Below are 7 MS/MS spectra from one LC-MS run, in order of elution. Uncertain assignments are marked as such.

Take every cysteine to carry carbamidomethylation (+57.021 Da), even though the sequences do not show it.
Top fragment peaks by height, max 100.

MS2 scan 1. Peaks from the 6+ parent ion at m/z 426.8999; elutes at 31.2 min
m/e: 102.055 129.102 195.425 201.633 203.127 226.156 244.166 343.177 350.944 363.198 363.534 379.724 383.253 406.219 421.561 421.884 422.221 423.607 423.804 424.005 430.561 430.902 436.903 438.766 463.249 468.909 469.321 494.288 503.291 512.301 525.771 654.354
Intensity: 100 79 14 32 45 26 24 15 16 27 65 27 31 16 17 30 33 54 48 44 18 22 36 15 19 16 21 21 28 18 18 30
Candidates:
* KAAKPEPKQEAEPEEEAPKPKPK (prob. 60%)
Precursor neutral mass: 2555.356 Da
Fragment matches: 244.17: y2 | 469.32: y4 | 383.25: y7++ | 512.30: y9++ | 654.35: b12++ | 129.10: y1-H2O | 226.16: y2-H2O | 438.77: y8-H2O++ | 503.29: y9-H2O++ | 102.06: imm. E

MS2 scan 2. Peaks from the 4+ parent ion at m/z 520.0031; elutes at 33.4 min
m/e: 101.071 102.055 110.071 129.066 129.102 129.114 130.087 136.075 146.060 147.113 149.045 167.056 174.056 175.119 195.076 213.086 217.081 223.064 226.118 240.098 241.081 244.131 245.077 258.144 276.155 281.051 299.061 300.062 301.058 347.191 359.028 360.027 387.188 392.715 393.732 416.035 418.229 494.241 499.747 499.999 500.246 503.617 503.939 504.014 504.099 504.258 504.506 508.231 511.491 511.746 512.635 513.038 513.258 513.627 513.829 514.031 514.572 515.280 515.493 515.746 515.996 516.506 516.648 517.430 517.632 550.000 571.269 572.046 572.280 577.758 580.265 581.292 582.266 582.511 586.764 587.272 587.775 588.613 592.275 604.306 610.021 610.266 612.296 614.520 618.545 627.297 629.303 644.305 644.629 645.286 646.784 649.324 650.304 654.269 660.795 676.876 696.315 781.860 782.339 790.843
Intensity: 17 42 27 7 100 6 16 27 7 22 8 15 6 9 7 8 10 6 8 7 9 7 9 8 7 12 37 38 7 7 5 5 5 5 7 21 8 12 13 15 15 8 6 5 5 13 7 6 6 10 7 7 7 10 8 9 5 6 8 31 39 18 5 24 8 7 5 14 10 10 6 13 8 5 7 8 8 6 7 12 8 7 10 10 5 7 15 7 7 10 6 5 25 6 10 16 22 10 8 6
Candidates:
* KDATVNKM(+15.99)GEYKDYAAEK (prob. 99%)
Bond coverage: 13 of 17
Precursor neutral mass: 2075.983 Da
Stretches of unproven order: A3-V5, N6-K7, G9-E10
Fragment matches: 147.11: y1 | 276.16: y2 | 347.19: y3 | 418.23: y4 | 581.29: y5 | 696.32: y6 | 494.24: y8++ | 587.27: y10++ | 660.80: y11++ | 781.86: y13++ | 650.30: y17+++ | 244.13: b2 | 515.28: b5 | 258.14: b5++ | 627.30: b11++ | 644.31: b17+++ | 129.10: y1-H2O | 130.09: y1-NH3 | 226.12: b2-H2O | 612.30: b6-NH3 | 515.49: precursor-H2O++++ | 515.75: precursor-NH3++++ | 387.19: int. DATV | 102.06: imm. E | 136.08: imm. Y | 516.00: precursor-NH3++++ iso1 | 587.78: y10++ iso1

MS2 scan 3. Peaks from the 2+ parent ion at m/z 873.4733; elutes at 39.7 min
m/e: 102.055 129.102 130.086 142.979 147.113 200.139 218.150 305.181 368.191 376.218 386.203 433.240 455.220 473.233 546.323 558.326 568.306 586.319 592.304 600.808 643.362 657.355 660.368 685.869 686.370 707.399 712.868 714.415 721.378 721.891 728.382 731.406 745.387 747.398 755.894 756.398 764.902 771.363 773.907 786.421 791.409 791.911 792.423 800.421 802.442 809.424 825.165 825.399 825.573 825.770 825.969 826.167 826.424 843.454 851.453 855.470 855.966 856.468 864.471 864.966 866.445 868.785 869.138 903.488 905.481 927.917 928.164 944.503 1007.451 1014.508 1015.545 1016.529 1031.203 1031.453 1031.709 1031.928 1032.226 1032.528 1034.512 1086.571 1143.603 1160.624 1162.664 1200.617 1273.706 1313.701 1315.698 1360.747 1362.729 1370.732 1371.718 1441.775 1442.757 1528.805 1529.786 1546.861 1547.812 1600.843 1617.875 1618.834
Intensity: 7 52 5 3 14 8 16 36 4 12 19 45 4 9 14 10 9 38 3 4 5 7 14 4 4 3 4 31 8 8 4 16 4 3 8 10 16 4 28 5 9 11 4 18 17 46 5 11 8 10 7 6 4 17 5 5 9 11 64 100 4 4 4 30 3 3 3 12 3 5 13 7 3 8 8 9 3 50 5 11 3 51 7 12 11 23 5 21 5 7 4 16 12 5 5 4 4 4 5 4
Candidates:
* KAGESIKETAANIGASAK (prob. 99%)
Bond coverage: 17 of 17
Precursor neutral mass: 1744.932 Da
Stretches of unproven order: none
Fragment matches: 147.11: y1 | 218.15: y2 | 305.18: y3 | 376.22: y4 | 433.24: y5 | 546.32: y6 | 660.37: y7 | 731.41: y8 | 802.44: y9 | 903.49: y10 | 1032.53: y11 | 1160.62: y12 | 1273.71: y13 | 1360.75: y14 | 745.39: y15++ | 773.91: y16++ | 809.42: y17++ | 200.14: b2 | 386.20: b4 | 473.23: b5 | 586.32: b6 | 714.42: b7 | 843.45: b8 | 944.50: b9 | 1015.55: b10 | 1086.57: b11 | 1200.62: b12 | 600.81: b12++ | 1313.70: b13 | 657.36: b13++ | 1370.73: b14 | 685.87: b14++ | 1441.78: b15 | 721.38: b15++ | 1528.81: b16 | 764.90: b16++ | 800.42: b17++ | 129.10: y1-H2O | 130.09: y1-NH3 | 1014.51: y11-H2O | 1143.60: y12-NH3 | 1529.79: y16-NH3 | 368.19: b4-H2O | 455.22: b5-H2O | 568.31: b6-H2O | 826.42: b8-NH3 | 592.30: b12-NH3++ | 712.87: b15-NH3++ | 755.89: b16-H2O++ | 756.40: b16-NH3++ | 791.41: b17-H2O++ | 791.91: b17-NH3++ | 558.33: a6 | 864.47: precursor-H2O++ | 864.97: precursor-NH3++ | 102.06: imm. E | 686.37: b14++ iso1

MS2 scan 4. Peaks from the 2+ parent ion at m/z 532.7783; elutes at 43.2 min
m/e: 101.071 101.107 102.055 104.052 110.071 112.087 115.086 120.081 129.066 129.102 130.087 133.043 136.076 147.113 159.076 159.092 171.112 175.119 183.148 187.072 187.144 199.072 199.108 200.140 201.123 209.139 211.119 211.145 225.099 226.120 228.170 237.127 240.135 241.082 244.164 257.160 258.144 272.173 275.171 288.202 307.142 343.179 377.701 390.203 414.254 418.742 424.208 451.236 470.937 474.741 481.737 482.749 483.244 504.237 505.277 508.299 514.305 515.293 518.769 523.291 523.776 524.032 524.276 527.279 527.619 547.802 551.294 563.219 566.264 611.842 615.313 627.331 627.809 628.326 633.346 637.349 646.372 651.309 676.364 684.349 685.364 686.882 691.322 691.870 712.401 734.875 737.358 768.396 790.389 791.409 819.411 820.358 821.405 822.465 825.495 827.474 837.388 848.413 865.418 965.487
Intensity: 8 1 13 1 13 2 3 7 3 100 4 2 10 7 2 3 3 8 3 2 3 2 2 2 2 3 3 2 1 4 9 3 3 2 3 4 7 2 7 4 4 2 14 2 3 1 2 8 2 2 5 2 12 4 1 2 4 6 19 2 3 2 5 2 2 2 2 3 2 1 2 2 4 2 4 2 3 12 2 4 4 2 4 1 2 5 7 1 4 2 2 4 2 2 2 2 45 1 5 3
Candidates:
* VKWFNDQK (prob. 99%)
Bond coverage: 7 of 7
Precursor neutral mass: 1063.542 Da
Stretches of unproven order: none
Fragment matches: 147.11: y1 | 275.17: y2 | 390.20: y3 | 504.24: y4 | 651.31: y5 | 837.39: y6 | 965.49: y7 | 483.24: y7++ | 228.17: b2 | 414.25: b3 | 790.39: b6 | 129.10: y1-H2O | 130.09: y1-NH3 | 257.16: y2-H2O | 258.14: y2-NH3 | 820.36: y6-NH3 | 211.15: b2-NH3 | 523.78: precursor-H2O++ | 101.07: imm. Q | 101.11: imm. K | 120.08: imm. F | 159.09: imm. W

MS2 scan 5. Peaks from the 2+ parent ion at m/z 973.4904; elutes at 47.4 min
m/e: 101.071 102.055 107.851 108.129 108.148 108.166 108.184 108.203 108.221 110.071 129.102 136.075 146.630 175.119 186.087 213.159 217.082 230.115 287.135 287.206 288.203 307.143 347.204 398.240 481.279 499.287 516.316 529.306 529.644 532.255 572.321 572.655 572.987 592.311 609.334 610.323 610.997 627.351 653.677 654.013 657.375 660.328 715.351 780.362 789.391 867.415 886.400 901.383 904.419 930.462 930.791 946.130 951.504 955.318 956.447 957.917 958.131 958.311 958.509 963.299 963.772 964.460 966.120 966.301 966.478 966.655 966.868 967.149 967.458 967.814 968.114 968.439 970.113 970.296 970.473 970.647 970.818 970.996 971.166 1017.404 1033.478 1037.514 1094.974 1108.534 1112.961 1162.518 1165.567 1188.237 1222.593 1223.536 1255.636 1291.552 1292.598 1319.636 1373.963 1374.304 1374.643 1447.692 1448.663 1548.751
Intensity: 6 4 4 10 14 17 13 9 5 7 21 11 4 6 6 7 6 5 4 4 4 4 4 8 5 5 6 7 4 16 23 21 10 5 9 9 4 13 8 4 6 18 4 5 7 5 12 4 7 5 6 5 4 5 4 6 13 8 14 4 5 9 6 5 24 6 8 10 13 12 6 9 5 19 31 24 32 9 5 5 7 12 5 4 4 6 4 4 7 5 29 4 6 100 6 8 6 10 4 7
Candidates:
* VLGQTQPGGAASVM(+15.99)QSAATR (prob. 99%)
Bond coverage: 12 of 19
Precursor neutral mass: 1944.966 Da
Stretches of unproven order: V1-L2, G3-Q4, S12-V13, M14-A17, A18-T19
Fragment matches: 175.12: y1 | 347.20: y3 | 780.36: y7 | 966.48: y9 | 1037.51: y10 | 1108.53: y11 | 1165.57: y12 | 1222.59: y13 | 1319.64: y14 | 660.33: y14++ | 1447.69: y15 | 1548.75: y16 | 867.42: y18++ | 213.16: b2 | 398.24: b4 | 499.29: b5 | 627.35: b6 | 1255.64: y14-CH4SO | 715.35: y15-H2O++ | 481.28: b5-H2O | 609.33: b6-H2O | 610.32: b6-NH3 | 186.09: int. GGA | 230.12: int. AAS | 287.14: int. GQT | 101.07: imm. Q

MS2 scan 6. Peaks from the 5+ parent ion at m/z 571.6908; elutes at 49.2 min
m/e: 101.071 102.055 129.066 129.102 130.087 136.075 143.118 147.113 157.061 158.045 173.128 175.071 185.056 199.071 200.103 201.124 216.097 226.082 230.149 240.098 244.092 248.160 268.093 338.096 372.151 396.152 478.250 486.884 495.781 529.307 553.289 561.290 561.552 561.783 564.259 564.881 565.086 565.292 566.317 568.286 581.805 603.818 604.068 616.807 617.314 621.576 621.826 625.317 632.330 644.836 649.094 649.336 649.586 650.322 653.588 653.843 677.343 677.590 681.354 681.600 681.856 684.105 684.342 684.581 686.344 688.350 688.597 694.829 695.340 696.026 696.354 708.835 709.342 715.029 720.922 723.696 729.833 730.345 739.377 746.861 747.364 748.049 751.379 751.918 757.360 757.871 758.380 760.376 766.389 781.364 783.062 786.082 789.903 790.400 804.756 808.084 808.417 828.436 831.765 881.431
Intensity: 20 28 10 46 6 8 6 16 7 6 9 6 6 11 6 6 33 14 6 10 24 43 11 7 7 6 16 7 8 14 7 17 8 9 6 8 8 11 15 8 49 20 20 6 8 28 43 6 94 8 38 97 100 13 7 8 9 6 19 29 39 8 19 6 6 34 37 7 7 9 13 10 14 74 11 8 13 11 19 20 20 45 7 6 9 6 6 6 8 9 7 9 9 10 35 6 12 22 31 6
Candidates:
* NEQAGLVGHRDVTDVTGDRGVTVTETK (prob. 99%)
Bond coverage: 15 of 26
Precursor neutral mass: 2853.418 Da
Stretches of unproven order: N1-E2, G5-L6, H9-V12, G17-D18, R19-V23, T24-E25
Fragment matches: 147.11: y1 | 248.16: y2 | 478.25: y4 | 495.78: y9++ | 581.81: y11++ | 632.33: y12++ | 739.38: y14++ | 789.90: y15++ | 696.03: y19+++ | 715.03: y20+++ | 748.05: y21+++ | 804.76: y23+++ | 828.44: y24+++ | 244.09: b2 | 372.15: b3 | 746.86: b14++ | 129.10: y1-H2O | 130.09: y1-NH3 | 230.15: y2-H2O | 226.08: b2-H2O | 695.34: b7-NH3 | 751.38: b8-H2O | 216.10: a2 | 568.29: precursor-NH3^5 | 101.07: imm. Q | 102.06: imm. E | 696.35: y19+++ iso1 | 747.36: b14++ iso1 | 790.40: y15++ iso1

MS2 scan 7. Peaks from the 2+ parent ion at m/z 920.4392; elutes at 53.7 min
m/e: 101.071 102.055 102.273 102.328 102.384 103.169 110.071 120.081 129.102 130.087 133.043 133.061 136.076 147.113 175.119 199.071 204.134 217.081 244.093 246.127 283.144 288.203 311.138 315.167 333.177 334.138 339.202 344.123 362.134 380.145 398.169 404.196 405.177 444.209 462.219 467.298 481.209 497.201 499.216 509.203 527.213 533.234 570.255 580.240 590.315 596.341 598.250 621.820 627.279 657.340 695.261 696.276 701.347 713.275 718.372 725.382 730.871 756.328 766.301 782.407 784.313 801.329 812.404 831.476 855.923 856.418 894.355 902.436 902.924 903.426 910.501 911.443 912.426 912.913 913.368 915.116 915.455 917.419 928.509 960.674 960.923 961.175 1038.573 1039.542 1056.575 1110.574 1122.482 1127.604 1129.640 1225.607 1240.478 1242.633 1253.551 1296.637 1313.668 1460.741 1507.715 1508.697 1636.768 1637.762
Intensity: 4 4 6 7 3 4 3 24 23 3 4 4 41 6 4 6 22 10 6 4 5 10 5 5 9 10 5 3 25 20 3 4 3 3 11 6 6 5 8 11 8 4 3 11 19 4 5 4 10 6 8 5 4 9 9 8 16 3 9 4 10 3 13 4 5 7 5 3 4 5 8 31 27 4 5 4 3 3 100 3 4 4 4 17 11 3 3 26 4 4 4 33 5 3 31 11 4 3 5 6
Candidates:
* ESYFADAQPLQKEEGK (prob. 99%)
Bond coverage: 14 of 15
Precursor neutral mass: 1838.864 Da
Stretches of unproven order: P9-L10
Fragment matches: 147.11: y1 | 204.13: y2 | 333.18: y3 | 462.22: y4 | 590.32: y5 | 718.37: y6 | 928.51: y8 | 1056.58: y9 | 1127.60: y10 | 1242.63: y11 | 621.82: y11++ | 1313.67: y12 | 657.34: y12++ | 1460.74: y13 | 730.87: y13++ | 812.40: y14++ | 855.92: y15++ | 217.08: b2 | 380.15: b3 | 527.21: b4 | 598.25: b5 | 713.28: b6 | 784.31: b7 | 1507.72: b13 | 129.10: y1-H2O | 130.09: y1-NH3 | 315.17: y3-H2O | 444.21: y4-H2O | 701.35: y6-NH3 | 910.50: y8-H2O | 1039.54: y9-NH3 | 1110.57: y10-NH3 | 1225.61: y11-NH3 | 1296.64: y12-NH3 | 199.07: b2-H2O | 362.13: b3-H2O | 509.20: b4-H2O | 580.24: b5-H2O | 695.26: b6-H2O | 766.30: b7-H2O | 894.36: b8-H2O | 102.06: a1 | 499.22: a4 | 570.26: a5 | 911.44: precursor-H2O++ | 283.14: int. YF-CO | 311.14: int. YF | 334.14: int. FAD | 339.20: int. QPL | 398.17: int. SYF | 405.18: int. FADA | 467.30: int. PLQK | 497.20: int. YFAD | 596.34: int. PLQKE | 725.38: int. PLQKEE | 101.07: imm. Q | 120.08: imm. F | 136.08: imm. Y | 856.42: y15++ iso1

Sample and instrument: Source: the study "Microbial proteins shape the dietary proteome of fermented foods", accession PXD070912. Recorded for this sample: material: tempeh; extract: SDS lysate, S-Trap tryptic peptides. Peptides were produced with trypsin as the protease. MS/MS on Orbitrap Exploris 480, fragmentation by HCD.